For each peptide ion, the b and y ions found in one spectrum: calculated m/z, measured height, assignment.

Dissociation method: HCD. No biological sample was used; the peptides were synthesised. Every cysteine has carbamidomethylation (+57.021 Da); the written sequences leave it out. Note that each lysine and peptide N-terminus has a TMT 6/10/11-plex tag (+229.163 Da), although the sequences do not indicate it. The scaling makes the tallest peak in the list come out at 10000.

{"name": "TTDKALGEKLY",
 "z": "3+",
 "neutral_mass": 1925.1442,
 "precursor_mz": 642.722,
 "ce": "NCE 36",
 "peaks": [[331.22, 1818, "b1"], [432.27, 728, "b2"], [452.78, 1818, "b4++"], [488.30, 2727, "b5++"], [544.84, 2910, "b6++"], [547.29, 10000, "b3"], [573.35, 2181, "b7++"], [637.87, 3635, "b8++"], [652.42, 3091, "y3"], [690.44, 10000, "y8++"], [747.95, 1273, "y9++"], [781.47, 2181, "y4"], [798.47, 2727, "y10++"], [838.49, 6729, "y5"], [904.55, 909, "b4"], [951.57, 3091, "y6"], [975.59, 909, "b5"], [1022.61, 2546, "y7"], [1088.67, 545, "b6"], [1274.74, 545, "b8"]]}

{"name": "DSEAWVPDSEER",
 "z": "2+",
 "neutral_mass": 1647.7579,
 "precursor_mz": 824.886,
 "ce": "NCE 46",
 "peaks": [[175.12, 7002, "y1"], [304.16, 4700, "y2"], [345.20, 4399, "b1"], [432.23, 2400, "b2"], [433.20, 400, "y3"], [520.24, 5601, "y4"], [561.27, 10000, "b3"], [632.31, 8999, "b4"], [635.26, 400, "y5"], [732.32, 1500, "y6"], [818.39, 2100, "b5"], [831.38, 400, "y7"], [917.46, 300, "b6"], [1017.46, 300, "y8"], [1088.50, 400, "y9"], [1304.58, 300, "y11"]]}

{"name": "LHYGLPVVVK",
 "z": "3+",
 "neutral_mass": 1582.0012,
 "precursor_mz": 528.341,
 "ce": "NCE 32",
 "peaks": [[240.66, 300, "b2++"], [287.71, 100, "y3++"], [322.19, 900, "b3++"], [343.25, 600, "b1"], [350.70, 7798, "b4++"], [376.28, 4399, "y1"], [385.77, 3501, "y5++"], [407.24, 5801, "b5++"], [455.77, 1400, "b6++"], [475.34, 7798, "y2"], [480.31, 2500, "b2"], [505.31, 2000, "b7++"], [554.84, 400, "b8++"], [574.41, 10000, "y3"], [643.38, 700, "b3"], [673.48, 2600, "y4"], [700.40, 4299, "b4"], [770.53, 4900, "y5"], [813.48, 7402, "b5"], [940.64, 100, "y7"], [1009.60, 300, "b7"]]}

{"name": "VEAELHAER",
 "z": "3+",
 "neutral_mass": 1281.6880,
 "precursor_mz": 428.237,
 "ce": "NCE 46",
 "peaks": [[175.12, 5298, "y1"], [256.63, 1500, "y4++"], [304.16, 1000, "y2"], [329.24, 4099, "b1"], [375.20, 4299, "y3"], [458.28, 10000, "b2"], [512.26, 1600, "y4"], [529.32, 3899, "b3"], [625.34, 300, "y5"], [658.36, 2200, "b4"], [771.45, 100, "b5"], [825.42, 100, "y7"]]}

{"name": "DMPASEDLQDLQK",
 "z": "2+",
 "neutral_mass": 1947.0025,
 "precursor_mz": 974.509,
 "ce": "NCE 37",
 "peaks": [[345.20, 10000, "b1"], [376.28, 3899, "y1"], [476.24, 4600, "b2"], [504.33, 2400, "y2"], [573.29, 1000, "b3"], [617.42, 4199, "y3"], [644.33, 1600, "b4"], [731.36, 800, "b5"], [732.45, 1700, "y4"], [736.89, 100, "y11++"], [860.40, 500, "b6"], [860.50, 600, "y5"], [973.59, 1801, "y6"], [975.43, 3799, "b7"], [1216.57, 600, "b9"], [1304.69, 600, "y9"], [1331.60, 2000, "b10"], [1375.73, 300, "y10"], [1444.68, 300, "b11"], [1472.78, 1300, "y11"], [1572.74, 300, "b12"], [1603.82, 400, "y12"]]}

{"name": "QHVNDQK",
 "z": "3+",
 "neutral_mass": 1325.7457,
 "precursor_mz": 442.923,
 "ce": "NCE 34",
 "peaks": [[248.15, 4600, "b2++"], [297.68, 1300, "b3++"], [354.70, 2600, "b4++"], [358.23, 2300, "b1"], [376.28, 4099, "y1"], [412.22, 2900, "b5++"], [495.29, 10000, "b2"], [504.33, 3201, "y2"], [594.36, 600, "b3"], [619.36, 2400, "y3"], [733.40, 3899, "y4"]]}